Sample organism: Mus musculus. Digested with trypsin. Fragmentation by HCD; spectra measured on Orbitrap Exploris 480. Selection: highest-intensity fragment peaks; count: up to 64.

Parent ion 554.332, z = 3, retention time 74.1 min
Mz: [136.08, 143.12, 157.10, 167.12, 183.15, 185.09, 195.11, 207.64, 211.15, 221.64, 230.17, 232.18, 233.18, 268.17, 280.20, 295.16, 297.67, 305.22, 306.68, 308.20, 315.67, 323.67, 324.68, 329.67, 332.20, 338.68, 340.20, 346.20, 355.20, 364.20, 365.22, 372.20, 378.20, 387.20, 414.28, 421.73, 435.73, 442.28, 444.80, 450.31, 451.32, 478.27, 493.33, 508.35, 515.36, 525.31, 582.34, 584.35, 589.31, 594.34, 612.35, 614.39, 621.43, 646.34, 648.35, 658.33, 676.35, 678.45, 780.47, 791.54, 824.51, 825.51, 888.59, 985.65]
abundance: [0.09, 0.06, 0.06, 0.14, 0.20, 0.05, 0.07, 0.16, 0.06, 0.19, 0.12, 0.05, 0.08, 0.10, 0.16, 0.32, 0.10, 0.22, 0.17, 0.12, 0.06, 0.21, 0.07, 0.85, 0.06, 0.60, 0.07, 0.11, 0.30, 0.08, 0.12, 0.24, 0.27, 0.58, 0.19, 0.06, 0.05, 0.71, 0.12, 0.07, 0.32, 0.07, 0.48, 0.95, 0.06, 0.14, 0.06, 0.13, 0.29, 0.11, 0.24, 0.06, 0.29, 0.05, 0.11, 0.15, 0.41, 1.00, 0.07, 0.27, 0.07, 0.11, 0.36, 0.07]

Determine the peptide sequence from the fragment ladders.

The precursor has m/z 554.332 and charge 3+, which gives a neutral mass of 1659.974 Da.

Reading the y ions from the C-terminus, with water plus a proton (19.018) as the start:
y1 451.32: +432.30 = K(+304.21)
y2 508.35: +57.03 = G
y3 621.43: +113.08 = L/I
y4 678.45: +57.02 = G
y5 791.54: +113.09 = L/I
y6 888.59: +97.05 = P
y7 985.65: +97.06 = P
Intact peptide (MH+) less the final y ion: 675.33 = a gap, left open

b series, read from the N-terminus, starting from a proton (1.007):
b1 442.28: +441.27 = H with the terminal +304.21
b2 589.31: +147.03 = M(+15.99)
b3 676.35: +87.04 = S

The peptide assignment is (+304.21)-HM(+15.99)SPPLGLGK(+304.21), for which the calculated mass is 1659.963 Da. The mass differences alone cannot distinguish L from I.

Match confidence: 99%
Interpreted peaks: int(SP-CO) 157.10 | int(PP-CO) 167.12 | int(PL-CO) 183.15 | int(SP) 185.09 | int(PP) 195.11 | int(PL) 211.15 | b1²⁺ 221.64 | int(PLG) 268.17 | b2²⁺ 295.16 | whole tag 305.22 | int(PPL) 308.20 | b3-H2O²⁺ 329.67 | b3²⁺ 338.68 | int(PPLG) 365.22 | b4-H2O²⁺ 378.20 | b4²⁺ 387.20 | a1 414.28 | b5²⁺ 435.73 | b1 442.28 | y6²⁺ 444.80 | y1 451.32 | y7²⁺ 493.33 | y2 508.35 | b2-CH4SO 525.31 | b2 589.31 | b3-CH4SO 612.35 | y3 621.43 | a3 648.35 | b3-H2O 658.33 | b3 676.35 | y4 678.45 | y5 791.54 | y6 888.59 | y7 985.65